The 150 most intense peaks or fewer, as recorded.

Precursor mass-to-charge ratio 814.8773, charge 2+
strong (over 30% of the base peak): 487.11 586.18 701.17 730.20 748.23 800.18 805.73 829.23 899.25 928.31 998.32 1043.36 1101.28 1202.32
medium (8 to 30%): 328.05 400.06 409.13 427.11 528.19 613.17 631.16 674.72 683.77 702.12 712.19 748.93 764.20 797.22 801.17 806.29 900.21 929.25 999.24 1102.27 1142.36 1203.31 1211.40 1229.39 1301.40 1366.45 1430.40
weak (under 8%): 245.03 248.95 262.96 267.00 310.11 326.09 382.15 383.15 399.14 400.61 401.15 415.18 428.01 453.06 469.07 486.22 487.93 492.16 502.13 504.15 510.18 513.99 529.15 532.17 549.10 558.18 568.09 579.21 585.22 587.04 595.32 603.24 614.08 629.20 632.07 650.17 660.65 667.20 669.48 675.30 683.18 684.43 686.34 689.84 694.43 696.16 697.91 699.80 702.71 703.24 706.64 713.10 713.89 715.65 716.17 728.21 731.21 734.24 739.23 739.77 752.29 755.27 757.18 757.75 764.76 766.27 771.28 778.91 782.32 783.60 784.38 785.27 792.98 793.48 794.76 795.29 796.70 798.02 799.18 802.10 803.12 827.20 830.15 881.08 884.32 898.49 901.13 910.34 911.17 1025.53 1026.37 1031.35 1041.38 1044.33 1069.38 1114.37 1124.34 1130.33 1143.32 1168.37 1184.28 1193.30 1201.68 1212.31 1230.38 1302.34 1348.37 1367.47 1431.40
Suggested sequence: TPEVTCVVVDVSHED
Probability: 99%
Theoretical neutral mass: 1627.7400 Da
Bond coverage: 14 of 14
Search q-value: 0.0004
Specificity: one end was not made by the enzyme
Order not shown by the fragments: none
Matched peaks:
m/z 400.06: y3 +HED
m/z 487.11: y4 +S
m/z 586.18: y5 +V
m/z 701.17: y6 +D
m/z 800.18: y7 +V
m/z 899.25: y8 +V
m/z 998.32: y9 +V
m/z 1101.28: y10 +C
m/z 1202.32: y11 +T
m/z 1301.40: y12 +V
m/z 1430.40: y13 +E
m/z 715.65: y13++
m/z 764.20: y14++ +P
m/z 328.05: b3 +TPE
m/z 427.11: b4 +V
m/z 528.19: b5 +T
m/z 631.16: b6 +C
m/z 730.20: b7 +V
m/z 829.23: b8 +V
m/z 928.31: b9 +V
m/z 1043.36: b10 +D
m/z 1142.36: b11 +V
m/z 1229.39: b12 +S
m/z 1366.45: b13 +H
m/z 683.77: b13++
m/z 748.23: b14++ +E
m/z 469.07: y4-H2O
m/z 568.09: y5-H2O
m/z 683.18: y6-H2O
m/z 1184.28: y11-H2O
m/z 310.11: b3-H2O
m/z 409.13: b4-H2O
m/z 510.18: b5-H2O
m/z 613.17: b6-H2O
m/z 712.19: b7-H2O
m/z 910.34: b9-H2O
m/z 1124.34: b11-H2O
m/z 1211.40: b12-H2O
m/z 399.14: a4
m/z 805.73: p-H2O++
m/z 428.01: b4 isotope
m/z 487.93: y4 isotope
m/z 529.15: b5 isotope
m/z 587.04: y5 isotope
m/z 632.07: b6 isotope
m/z 702.12: y6 isotope
m/z 713.10: b7-H2O isotope
m/z 731.21: b7 isotope
m/z 801.17: y7 isotope
m/z 830.15: b8 isotope
m/z 900.21: y8 isotope
m/z 911.17: b9-H2O isotope
m/z 929.25: b9 isotope
m/z 999.24: y9 isotope
m/z 1044.33: b10 isotope
m/z 1102.27: y10 isotope
m/z 1143.32: b11 isotope
m/z 1203.31: y11 isotope
m/z 1212.31: b12-H2O isotope
m/z 1230.38: b12 isotope
m/z 1302.34: y12 isotope
m/z 1367.47: b13 isotope
m/z 1431.40: y13 isotope

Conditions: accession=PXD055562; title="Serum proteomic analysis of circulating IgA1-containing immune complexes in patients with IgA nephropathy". Material from Homo sapiens was analysed. The digest was prepared with trypsin. The data come from LTQ Orbitrap Velos. MS2 resolution: low (0.5 m/z tolerance).